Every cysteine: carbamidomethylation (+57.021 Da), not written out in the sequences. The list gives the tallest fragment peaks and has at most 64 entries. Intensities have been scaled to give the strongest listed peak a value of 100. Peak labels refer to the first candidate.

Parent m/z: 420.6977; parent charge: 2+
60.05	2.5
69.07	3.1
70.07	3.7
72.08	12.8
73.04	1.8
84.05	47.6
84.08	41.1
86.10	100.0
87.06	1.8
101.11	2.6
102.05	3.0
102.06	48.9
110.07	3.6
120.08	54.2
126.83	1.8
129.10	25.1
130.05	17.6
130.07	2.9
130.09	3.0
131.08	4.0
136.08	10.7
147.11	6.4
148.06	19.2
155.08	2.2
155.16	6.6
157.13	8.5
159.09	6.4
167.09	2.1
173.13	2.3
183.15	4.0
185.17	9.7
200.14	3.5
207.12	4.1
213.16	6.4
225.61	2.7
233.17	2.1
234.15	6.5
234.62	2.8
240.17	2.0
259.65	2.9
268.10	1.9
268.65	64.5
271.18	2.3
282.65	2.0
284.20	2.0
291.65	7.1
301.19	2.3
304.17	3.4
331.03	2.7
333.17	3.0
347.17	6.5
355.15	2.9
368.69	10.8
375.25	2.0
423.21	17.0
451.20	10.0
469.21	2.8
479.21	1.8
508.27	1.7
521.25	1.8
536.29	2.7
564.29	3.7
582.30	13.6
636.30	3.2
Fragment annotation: none
Plausible peptides: no peptide assigned
Precursor neutral mass: 839.381 Da

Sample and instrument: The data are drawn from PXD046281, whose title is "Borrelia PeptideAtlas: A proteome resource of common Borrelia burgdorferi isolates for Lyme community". The origin of the sample is Borreliella burgdorferi. Sample conditions: strain: B31; time: stationary phase; method: Q Exactive.